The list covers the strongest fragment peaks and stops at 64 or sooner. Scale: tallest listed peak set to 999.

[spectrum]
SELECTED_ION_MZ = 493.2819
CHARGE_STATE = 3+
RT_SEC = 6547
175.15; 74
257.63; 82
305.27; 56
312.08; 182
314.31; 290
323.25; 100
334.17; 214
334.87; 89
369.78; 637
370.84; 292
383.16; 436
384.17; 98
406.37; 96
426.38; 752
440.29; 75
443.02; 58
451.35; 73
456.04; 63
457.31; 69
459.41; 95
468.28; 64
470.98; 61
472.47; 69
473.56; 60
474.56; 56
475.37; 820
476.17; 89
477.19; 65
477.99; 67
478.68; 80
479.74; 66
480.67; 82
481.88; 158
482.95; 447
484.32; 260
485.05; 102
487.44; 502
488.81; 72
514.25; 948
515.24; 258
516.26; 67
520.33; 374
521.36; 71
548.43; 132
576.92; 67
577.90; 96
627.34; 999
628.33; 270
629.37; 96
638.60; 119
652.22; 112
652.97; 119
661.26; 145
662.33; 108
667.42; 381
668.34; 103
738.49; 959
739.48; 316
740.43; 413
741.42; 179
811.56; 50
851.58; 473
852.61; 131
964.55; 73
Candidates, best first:
#1 (tmtpro)-TNFAILMAHR | 99%
Theoretical neutral mass: 1476.8196 Da | Precursor error: +2.9 ppm | Backbone bonds with an ion: 8 of 9 | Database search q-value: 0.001 | From protein: Adhesion G protein-coupled receptor L2 (ADGRL2, O95490) | Protein positions: 825-834 | Organism: Homo sapiens | Measured neutral mass: 1476.824 Da
What each peak is:
| m/z | ion |
|---|---|
| 175.15 | y1 |
| 257.63 | y4++ |
| 312.08 | y2 |
| 314.31 | y5++ |
| 383.16 | y3 |
| 384.17 | y3 13C |
| 406.37 | y7++ or b1 |
| 426.38 | b5++ |
| 482.95 | b6++ |
| 487.44 | parent-H2O+++ |
| 514.25 | y4 |
| 515.24 | y4 13C |
| 520.33 | b2 |
| 521.36 | b2 13C |
| 548.43 | b7++ |
| 627.34 | y5 |
| 628.33 | y5 13C |
| 652.22 | b9++ |
| 667.42 | b3 |
| 668.34 | b3 13C |
| 738.49 | b4 |
| 739.48 | b4 13C |
| 740.43 | y6 |
| 741.42 | y6 13C |
| 811.56 | y7 |
| 851.58 | b5 |
| 852.61 | b5 13C |
| 964.55 | b6 |

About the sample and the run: Material from Homo sapiens was analysed. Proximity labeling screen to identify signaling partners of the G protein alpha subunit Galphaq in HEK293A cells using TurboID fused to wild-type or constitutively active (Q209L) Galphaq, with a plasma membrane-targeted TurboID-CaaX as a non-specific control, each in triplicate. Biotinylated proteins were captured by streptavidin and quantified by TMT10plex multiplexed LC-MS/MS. Conditions of this sample: strain: HEK293A; material: cells; extract: streptavidin pulldown of biotinylated proteins; multiplexed conditions: Galphaq(Q209L)-TurboID, Galphaq(wild type)-TurboID, TurboID-CaaX control. Cleavage enzyme: trypsin. Instrument = Orbitrap Fusion; fragmentation = CID. Fragment m/z values are accurate only to about 0.5.